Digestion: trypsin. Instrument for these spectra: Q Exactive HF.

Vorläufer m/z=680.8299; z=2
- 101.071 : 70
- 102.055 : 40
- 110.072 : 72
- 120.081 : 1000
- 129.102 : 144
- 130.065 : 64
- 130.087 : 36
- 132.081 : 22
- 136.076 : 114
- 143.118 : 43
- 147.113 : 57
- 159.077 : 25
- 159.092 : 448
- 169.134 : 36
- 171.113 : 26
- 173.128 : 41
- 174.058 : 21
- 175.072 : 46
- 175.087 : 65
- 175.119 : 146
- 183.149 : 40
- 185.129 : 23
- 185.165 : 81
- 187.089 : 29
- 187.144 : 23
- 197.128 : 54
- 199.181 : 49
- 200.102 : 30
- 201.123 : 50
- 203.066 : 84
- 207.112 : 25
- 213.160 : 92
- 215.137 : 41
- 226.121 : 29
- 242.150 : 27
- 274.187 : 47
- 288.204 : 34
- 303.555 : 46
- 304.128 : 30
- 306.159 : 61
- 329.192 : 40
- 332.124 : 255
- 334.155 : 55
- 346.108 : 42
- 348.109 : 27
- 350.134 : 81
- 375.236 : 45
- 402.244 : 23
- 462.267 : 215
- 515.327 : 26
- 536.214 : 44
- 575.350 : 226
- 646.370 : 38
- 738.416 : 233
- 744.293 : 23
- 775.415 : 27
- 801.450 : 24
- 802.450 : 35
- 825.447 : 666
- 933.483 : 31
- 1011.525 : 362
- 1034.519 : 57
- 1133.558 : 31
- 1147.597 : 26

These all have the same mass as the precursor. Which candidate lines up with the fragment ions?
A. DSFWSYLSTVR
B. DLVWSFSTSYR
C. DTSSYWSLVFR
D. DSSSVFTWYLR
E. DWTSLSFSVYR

Answer: A
b and y ions matched: 11 for A, 1 for B, 1 for C, 3 for D and 1 for E.

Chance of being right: 99%
Fragment ions:
120.08,F immonium
136.08,Y immonium
159.09,W immonium
173.13,LS-CO internal
175.07,a2
175.12,y1
201.12,LS internal
203.07,b2
274.19,y2
306.16,FW-CO internal
332.12,b3-H2O
334.16,FW internal
350.13,b3
375.24,y3
462.27,y4
536.21,b4
575.35,y5
738.42,y6
825.45,y7
1011.53,y8